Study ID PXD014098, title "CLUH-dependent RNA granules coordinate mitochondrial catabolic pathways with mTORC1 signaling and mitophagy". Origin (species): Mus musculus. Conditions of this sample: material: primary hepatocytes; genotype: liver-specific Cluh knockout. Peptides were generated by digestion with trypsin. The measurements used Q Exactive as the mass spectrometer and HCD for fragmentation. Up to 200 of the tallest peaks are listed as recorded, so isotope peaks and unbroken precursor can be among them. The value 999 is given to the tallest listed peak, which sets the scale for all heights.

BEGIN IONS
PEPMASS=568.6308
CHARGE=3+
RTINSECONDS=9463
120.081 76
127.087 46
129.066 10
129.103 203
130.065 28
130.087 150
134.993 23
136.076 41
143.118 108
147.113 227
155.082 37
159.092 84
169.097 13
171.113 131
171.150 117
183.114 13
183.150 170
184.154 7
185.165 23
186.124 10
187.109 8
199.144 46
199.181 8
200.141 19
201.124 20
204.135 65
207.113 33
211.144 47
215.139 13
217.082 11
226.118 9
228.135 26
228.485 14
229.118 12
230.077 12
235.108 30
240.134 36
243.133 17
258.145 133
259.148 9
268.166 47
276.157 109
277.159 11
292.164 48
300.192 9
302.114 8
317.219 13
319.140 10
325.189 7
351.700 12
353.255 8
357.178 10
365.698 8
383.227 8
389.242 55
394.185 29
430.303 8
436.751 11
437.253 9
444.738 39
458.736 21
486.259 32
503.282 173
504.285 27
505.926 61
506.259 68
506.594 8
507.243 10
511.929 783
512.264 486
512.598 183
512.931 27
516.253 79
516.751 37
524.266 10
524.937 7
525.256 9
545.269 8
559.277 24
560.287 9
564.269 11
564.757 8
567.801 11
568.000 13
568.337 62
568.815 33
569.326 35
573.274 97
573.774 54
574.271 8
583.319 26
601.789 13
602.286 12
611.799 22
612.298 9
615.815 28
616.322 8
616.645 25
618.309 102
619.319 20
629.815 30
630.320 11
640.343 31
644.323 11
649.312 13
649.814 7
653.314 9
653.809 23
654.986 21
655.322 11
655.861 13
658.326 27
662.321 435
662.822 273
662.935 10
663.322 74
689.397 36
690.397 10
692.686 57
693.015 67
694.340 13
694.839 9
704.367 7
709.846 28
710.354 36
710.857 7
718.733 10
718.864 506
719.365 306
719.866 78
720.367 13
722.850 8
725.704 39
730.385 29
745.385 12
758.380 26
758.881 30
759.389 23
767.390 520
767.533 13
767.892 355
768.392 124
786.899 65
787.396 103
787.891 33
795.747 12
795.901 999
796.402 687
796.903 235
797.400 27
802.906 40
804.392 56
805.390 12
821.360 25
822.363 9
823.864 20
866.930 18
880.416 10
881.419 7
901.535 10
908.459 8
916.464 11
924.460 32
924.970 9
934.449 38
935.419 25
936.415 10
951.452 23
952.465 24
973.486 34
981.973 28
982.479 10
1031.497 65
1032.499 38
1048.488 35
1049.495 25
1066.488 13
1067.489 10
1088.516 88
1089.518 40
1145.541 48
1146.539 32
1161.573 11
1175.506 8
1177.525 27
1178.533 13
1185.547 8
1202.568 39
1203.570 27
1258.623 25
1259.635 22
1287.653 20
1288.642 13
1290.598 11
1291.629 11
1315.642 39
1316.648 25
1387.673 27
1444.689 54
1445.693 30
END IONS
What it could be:
* LGPLTRDFWDNLEK | very high, 99%
Mods: none; Chemical formula: C78H118N20O23; Calculated monoisotopic mass: 1702.8679 Da; Mass error: +1.6 ppm; Share of listed intensity explained: 74%; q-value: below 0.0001
Assignments: 120.08 imm. F, 127.09 int. GP-CO, 129.10 y1-H2O, 130.09 y1-NH3, 143.12 a2, 147.11 y1, 155.08 int. GP, 159.09 imm. W, 171.11 b2, 183.15 int. PL-CO, 184.15 int. PL-CO isotope, 200.14 int. NL-CO, 211.14 int. PL, 215.14 int. LT, 228.14 int. NL, 230.08 int. DN, 243.13 int. LE, 258.15 y2-H2O, 259.15 y2-H2O isotope, 268.17 b3, 276.16 y2, 277.16 y2 isotope, 302.11 int. WD, 357.18 int. NLE, 389.24 y3, 394.19 y6-NH3²⁺, 486.26 y4-NH3, 503.28 y4, 504.29 y4 isotope, 511.93 y12³⁺, 512.26 y12³⁺ isotope, 512.60 y12³⁺ 2nd isotope, 512.93 y12³⁺ 3rd isotope, 583.32 int. PLTRD, 611.80 y9²⁺, 612.30 y9²⁺ isotope, 618.31 y5, 653.31 y10-H2O²⁺, 653.81 y10-NH3²⁺, 658.33 b11²⁺, 662.32 y10²⁺, 662.82 y10²⁺ isotope, 663.32 y10²⁺ 2nd isotope, 710.35 y11-NH3²⁺, 710.86 y11-NH3²⁺ isotope, 718.86 y11²⁺, 719.37 y11²⁺ isotope, 719.87 y11²⁺ 2nd isotope, 720.37 y11²⁺ 3rd isotope, 730.39 int. PLTRDF, 758.38 y12-H2O²⁺, 758.88 y12-NH3²⁺, 759.39 y12-NH3²⁺ isotope, 767.39 y12²⁺, 767.89 y12²⁺ isotope, 768.39 y12²⁺ 2nd isotope, 786.90 y13-H2O²⁺, 787.40 y13-H2O²⁺ isotope, 787.89 y13-H2O²⁺ 2nd isotope, 795.90 y13²⁺, 796.40 y13²⁺ isotope, 796.90 y13²⁺ 2nd isotope, 797.40 y13²⁺ 3rd isotope, 804.39 y6, 805.39 y6 isotope, 951.45 y7, 1066.49 y8, 1067.49 y8 isotope, 1287.65 a11, 1315.64 b11, 1316.65 b11 isotope